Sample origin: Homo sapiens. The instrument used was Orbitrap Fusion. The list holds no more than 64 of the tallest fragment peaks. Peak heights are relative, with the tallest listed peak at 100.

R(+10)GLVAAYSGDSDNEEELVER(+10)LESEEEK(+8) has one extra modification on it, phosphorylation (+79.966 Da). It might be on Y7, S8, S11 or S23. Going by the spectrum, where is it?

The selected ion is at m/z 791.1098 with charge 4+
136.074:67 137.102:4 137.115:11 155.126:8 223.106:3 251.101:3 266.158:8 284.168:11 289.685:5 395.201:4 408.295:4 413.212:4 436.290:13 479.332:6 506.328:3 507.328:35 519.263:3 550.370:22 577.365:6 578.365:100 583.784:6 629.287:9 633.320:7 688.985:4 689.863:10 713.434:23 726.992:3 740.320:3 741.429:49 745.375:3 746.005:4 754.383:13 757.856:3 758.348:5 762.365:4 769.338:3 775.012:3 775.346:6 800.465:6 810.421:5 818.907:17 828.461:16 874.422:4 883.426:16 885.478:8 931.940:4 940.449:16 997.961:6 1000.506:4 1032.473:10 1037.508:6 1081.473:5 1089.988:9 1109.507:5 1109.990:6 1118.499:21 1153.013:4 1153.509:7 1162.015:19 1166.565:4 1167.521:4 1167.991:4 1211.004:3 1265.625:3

The ion evidence from b8 at 828.461, b9 at 885.478 and b10 at 1000.506 matches a modified S11 and not a modification on S8. A modification at S11 accounts for b7 at 741.429, b8 at 828.461 and b9 at 885.478, whereas one at Y7 does not. Judged by y13(2+) at 818.907, y14(2+) at 883.426 and y15(2+) at 940.449, the fit is to S11 and not to S23. The modification lies on S11, hence R(+10)GLVAAYSGDS(ph)DNEEELVER(+10)LESEEEK(+8).

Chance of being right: 0.99
Peak labels: 136.074 is immonium Y | 137.115 is y1-H2O | 155.126 is y1 | 223.106 is int(YS-CO) | 251.101 is int(YS) | 266.158 is y2-H2O | 284.168 is y2 | 289.685 is b6(2+) | 395.201 is y3-H2O | 408.295 is a4 | 413.212 is y3 | 436.290 is b4 | 479.332 is a5 | 507.328 is b5 | 519.263 is y8(2+) | 550.370 is a6 | 578.365 is b6 | 583.784 is y9(2+) | 629.287 is y5 | 633.320 is y10(2+) | 689.863 is y11(2+) | 713.434 is a7 | 740.320 is y6-H2O | 741.429 is b7 | 745.375 is y12-H2O(2+) | 754.383 is y12(2+) | 800.465 is a8 | 818.907 is y13(2+) | 828.461 is b8 | 874.422 is y14-H2O(2+) | 883.426 is y14(2+) | 885.478 is b9 | 931.940 is y15-NH3(2+) | 940.449 is y15(2+) | 997.961 is y16(2+) | 1000.506 is b10 | 1032.473 is y17-H3PO4(2+) | 1089.988 is y18-H3PO4(2+) | 1118.499 is y19-H3PO4(2+) | 1162.015 is y20-H3PO4(2+) | 1166.565 is y9 | 1211.004 is y20(2+) | 1265.625 is y10